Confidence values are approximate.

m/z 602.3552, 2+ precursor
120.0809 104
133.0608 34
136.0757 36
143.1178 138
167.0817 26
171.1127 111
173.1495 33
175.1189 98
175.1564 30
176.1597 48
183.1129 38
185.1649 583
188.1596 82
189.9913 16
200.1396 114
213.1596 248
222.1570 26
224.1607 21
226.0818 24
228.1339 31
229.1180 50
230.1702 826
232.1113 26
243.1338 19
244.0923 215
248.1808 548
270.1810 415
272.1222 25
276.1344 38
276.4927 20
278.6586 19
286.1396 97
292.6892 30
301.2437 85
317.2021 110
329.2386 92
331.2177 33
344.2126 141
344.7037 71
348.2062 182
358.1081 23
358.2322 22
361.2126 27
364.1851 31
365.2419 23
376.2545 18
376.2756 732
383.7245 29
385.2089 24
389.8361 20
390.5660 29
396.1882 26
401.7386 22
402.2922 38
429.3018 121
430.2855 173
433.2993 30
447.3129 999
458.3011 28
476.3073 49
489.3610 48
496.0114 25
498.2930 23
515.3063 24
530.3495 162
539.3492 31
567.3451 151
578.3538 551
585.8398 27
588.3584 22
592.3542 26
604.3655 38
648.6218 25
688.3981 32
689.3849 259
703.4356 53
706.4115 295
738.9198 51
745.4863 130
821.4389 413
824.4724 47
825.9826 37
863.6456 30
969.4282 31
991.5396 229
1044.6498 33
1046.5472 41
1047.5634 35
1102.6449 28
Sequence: IVGLDQMAK[+229.1629]
Reliability: 90%
Mods: a TMT 6/10/11-plex tag on K9
Molecular formula: C50[13C]4H95N12[15N]O15S
Precursor mass error: +5.2 ppm
Backbone bonds with an ion: 7 of 8
Protein's organism: Homo sapiens
Peak labels: 376.28 y1; 447.31 y2; 578.35 y3; 706.41 y4; 821.44 y5; 991.54 y7; 213.16 b2; 270.18 b3; 498.29 b5; 429.30 y2-18; 430.29 y2-17; 688.40 y4-18; 689.38 y4-17; 185.16 a2; 143.12 GL-28 internal; 171.11 GL internal; 229.12 LD internal; 244.09 DQ internal; 286.14 GLD internal; 385.21 VGLD internal; 230.17 whole tag

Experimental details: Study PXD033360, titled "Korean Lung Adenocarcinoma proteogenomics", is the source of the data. Sample species: Homo sapiens. Experimental condition: material: lung tissue; clinical group: never-smoker lung adenocarcinoma without EGFR or ALK alteration; extract: tryptic peptides, high-pH reversed-phase fraction, global proteome; fraction: 20. Digestion enzyme: trypsin. Mass spectrometer Q Exactive, fragmentation HCD.